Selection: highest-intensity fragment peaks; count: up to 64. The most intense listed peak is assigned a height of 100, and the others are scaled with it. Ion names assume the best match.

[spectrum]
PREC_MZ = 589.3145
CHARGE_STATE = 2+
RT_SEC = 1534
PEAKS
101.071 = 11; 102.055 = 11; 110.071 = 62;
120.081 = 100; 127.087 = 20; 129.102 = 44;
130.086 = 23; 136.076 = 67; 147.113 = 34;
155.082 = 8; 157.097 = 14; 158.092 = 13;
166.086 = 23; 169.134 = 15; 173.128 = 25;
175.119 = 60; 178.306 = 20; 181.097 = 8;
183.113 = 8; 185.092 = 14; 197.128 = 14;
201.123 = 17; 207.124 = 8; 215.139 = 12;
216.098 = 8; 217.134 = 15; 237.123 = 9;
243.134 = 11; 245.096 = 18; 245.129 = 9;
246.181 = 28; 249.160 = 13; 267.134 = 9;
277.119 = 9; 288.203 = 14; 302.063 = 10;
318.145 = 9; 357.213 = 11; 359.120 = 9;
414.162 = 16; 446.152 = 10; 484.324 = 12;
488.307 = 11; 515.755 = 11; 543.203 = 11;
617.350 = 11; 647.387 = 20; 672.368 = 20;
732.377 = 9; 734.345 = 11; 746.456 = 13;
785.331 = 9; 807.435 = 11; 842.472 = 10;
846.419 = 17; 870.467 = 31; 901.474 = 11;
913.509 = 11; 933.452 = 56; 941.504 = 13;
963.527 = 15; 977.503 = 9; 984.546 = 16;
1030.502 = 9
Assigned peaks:
ion	m/z
y1	175.119
y2	288.203
y4	484.324
y5	647.387
y6	746.456
y1-NH3	158.092
b4-H2O	414.162
immonium E	102.055
immonium Y	136.076
What it could be:
- TSNEVYPVLR 0.99
Modified residues: none; Molecular formula: C52H84N14O17; Error: +0.5 ppm; Share of listed intensity explained: 19%; Bond coverage: 5 of 9; Neutral mass: 1176.614 Da; Stretches of unproven order: T1-E4, P7-V8
Likely also present: FPSNDELEVK (2+, m/z 589.29): y1 147.113, b2 245.129, y2 246.181, y4 488.307, y5 617.350, y6 732.377, y7 846.419, y8 933.452, y9 1030.502

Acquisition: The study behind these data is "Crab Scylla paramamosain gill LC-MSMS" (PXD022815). Source organism: Scylla paramamosain. Protease used: trypsin. Instrument: Orbitrap Fusion Lumos (fragmentation by HCD).